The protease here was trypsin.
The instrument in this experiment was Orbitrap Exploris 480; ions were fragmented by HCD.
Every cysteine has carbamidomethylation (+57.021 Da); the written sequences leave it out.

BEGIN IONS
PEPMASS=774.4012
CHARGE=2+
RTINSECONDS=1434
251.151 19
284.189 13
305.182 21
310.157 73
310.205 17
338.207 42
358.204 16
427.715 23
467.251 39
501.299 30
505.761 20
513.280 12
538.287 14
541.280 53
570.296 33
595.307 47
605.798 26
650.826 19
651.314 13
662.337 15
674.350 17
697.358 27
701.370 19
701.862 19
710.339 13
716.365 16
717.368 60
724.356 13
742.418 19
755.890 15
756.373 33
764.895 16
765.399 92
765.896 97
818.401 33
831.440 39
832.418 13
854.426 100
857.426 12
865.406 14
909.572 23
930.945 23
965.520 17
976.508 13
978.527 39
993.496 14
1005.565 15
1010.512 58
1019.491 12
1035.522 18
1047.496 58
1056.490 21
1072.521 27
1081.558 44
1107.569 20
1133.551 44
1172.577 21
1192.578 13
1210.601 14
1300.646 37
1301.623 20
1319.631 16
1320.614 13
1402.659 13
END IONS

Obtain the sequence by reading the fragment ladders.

At charge 2+, a precursor m/z of 774.4012 gives a neutral mass of 1546.788 Da.

The y series is read from the C-terminus and starts from water plus a proton (19.018):
y 513.280: +494.262 = an open gap
y 570.296: +57.016 = G
y 717.368: +147.072 = F
y 854.426: +137.058 = H
y 1010.512: +156.086 = perhaps R, or G + V (order unknown)
y 1081.558: +71.046 = A
y 1210.601: +129.043 = E
Step from the last y ion to MH+: 337.19 = an open gap

Reading from the N-terminal end, the b series starts at a proton (1.007):
b 338.207: +337.200 = an open gap
b 467.251: +129.044 = E
b 538.287: +71.036 = A
b 595.307: +57.020 = G
b 831.440: +236.133 = perhaps H + V (order unknown)
b 1035.522: +204.082 = perhaps F + G (order unknown)
b 1172.577: +137.055 = H
b 1300.646: +128.069 = Q
End of the b ladder to MH+ - H2O: 229.14 = perhaps K + T (order unknown)

b 595.307 plus y 854.426 differs from the neutral mass plus two protons by 99.07 = V

That gives <gap 337.200>EAGVHFGHQ<gap 229.14>; these steps do not settle the rest.

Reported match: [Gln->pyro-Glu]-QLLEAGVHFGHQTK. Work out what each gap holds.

337.200 Da is [Gln->pyro-Glu]-QLL, whose residues add up to 337.200.
229.14 Da is TK, whose residues add up to 229.143.
Its calculated mass is 1546.789 Da, and the precursor gives 1546.788.

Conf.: firm
Peak identities: 513.280 (y4); 570.296 (y5); 717.368 (y6); 854.426 (y7); 427.715 (y7++); 1010.512 (y9); 505.761 (y9++); 1081.558 (y10); 541.280 (y10++); 1210.601 (y11); 605.798 (y11++); 662.337 (y12++); 338.207 (b3); 467.251 (b4); 538.287 (b5); 595.307 (b6); 831.440 (b8); 1035.522 (b10); 1172.577 (b11); 1300.646 (b12); 650.826 (b12++); 358.204 (y3-H2O); 993.496 (y9-NH3); 1192.578 (y11-H2O); 765.399 (precursor-H2O++); 765.896 (precursor-NH3++)